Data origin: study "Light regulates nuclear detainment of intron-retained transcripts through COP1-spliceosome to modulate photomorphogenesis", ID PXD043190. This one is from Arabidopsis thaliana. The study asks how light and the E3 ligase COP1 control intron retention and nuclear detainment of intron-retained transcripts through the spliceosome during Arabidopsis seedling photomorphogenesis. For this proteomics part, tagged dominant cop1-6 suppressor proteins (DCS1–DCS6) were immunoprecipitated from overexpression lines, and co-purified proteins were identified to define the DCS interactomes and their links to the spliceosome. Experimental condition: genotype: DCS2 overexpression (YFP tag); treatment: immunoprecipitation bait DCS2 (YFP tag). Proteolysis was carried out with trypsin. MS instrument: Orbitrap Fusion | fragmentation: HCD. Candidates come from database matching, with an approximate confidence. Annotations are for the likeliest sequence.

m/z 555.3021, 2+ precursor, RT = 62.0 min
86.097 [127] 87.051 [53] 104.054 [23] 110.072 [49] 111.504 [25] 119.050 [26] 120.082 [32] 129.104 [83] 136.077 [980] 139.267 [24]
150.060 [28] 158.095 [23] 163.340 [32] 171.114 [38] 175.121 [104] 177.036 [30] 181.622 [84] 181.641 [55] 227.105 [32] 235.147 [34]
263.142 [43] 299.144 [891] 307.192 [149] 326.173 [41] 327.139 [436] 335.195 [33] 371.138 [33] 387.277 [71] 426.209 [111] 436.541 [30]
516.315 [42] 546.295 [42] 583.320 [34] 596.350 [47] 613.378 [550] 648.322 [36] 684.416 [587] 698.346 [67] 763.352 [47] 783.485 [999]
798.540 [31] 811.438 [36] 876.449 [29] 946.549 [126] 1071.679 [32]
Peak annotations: y1 175.12; y3 387.28; y5 613.38; y5 2+ 307.19; y6 684.42; y7 783.49; y8 946.55; b2 327.14; b3 426.21; y1-NH3 158.10; y5-NH3 596.35; a2 299.14; VA internal 171.11; PE internal 227.11; YV-CO internal 235.15; YV internal 263.14; PEV internal 326.17; L/I immonium 86.10; Y immonium 136.08
Likeliest peptide: YYVAPEVLR
Chance of being right: 99%
Modifications: none
Chemical formula: C53H80N12O14
Calculated mass: 1108.5917 Da
Explained intensity: 84%
Bonds covered: 6 of 8
Specificity: one end was not made by the enzyme
Stretches of unproven order: P5-E6, V7-L8